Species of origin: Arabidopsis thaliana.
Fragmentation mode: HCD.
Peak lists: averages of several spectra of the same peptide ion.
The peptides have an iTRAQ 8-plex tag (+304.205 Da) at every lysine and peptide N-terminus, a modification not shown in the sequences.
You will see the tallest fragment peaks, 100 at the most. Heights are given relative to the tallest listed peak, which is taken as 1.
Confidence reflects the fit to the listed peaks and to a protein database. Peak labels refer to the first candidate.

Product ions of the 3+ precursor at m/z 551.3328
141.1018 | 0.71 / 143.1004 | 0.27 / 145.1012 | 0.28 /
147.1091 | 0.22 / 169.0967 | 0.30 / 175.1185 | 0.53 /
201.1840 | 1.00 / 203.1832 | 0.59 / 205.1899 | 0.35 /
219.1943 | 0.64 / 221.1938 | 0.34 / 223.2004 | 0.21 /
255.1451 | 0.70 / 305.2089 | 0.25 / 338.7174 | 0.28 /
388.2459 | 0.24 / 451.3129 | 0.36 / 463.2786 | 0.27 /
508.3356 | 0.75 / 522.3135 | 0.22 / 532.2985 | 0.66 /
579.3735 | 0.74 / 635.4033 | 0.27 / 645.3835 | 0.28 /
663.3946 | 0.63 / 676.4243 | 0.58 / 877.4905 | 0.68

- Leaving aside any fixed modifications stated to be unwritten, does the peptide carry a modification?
  No modification to report.

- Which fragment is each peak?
  451.3129 y1 +K
508.3356 y2 +G
579.3735 y3 +A
676.4243 y4 +P
338.7174 y4^2+
388.2459 y5^2+ +V
463.2786 b2 +TG
663.3946 b4 +SI
877.4905 b6 +VD
532.2985 b3-H2O
645.3835 b4-H2O
522.3135 a3
635.4033 a4
141.1018 int PA-CO
169.0967 int PA
305.2089 whole tag

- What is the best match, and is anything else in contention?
  #1 TGSIVDVPAGK (very high, 99%)

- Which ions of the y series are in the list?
  y1, y2, y3, y4 and y5.

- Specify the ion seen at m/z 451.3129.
  At m/z 451.3129: y1, corresponding to the last residue (K), charge 1+.

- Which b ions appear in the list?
  b2, b4 and b6.